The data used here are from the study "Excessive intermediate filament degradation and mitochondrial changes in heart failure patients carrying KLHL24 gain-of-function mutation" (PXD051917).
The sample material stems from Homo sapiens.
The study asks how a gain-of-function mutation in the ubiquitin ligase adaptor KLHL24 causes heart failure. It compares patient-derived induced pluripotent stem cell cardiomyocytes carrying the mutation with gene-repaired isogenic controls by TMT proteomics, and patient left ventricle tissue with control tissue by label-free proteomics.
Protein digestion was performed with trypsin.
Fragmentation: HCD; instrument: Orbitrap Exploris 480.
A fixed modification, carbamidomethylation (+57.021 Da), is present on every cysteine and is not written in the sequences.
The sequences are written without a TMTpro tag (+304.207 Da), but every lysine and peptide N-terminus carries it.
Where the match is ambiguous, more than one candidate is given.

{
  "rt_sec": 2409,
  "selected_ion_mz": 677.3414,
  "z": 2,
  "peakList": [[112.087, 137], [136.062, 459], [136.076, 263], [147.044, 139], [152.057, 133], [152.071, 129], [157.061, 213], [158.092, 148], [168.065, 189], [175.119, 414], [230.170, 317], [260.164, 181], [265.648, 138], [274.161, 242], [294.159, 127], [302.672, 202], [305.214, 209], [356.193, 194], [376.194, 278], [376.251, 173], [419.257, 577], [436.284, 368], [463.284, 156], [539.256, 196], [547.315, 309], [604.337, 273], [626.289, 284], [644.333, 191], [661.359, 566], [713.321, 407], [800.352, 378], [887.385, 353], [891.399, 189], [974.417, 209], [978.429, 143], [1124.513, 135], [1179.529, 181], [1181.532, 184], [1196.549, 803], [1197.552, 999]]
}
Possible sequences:
1. ASPSCSSPTR: strong
PTMs: only the fixed ones
Molecular formula: C48[13C]7H93N15[15N]2O20S
Precursor error: +0.3 ppm
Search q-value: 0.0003
Precursor neutral mass: 1352.668 Da
Order taken from the database: P3-T9
Fragment assignments: {"112.09": "imm R-NH3", "158.09": "y1-NH3", "175.12": "y1", "305.21": "tag ion", "356.19": "y3-NH3", "376.25": "b1", "463.28": "b2", "891.40": "y8", "978.43": "y9"}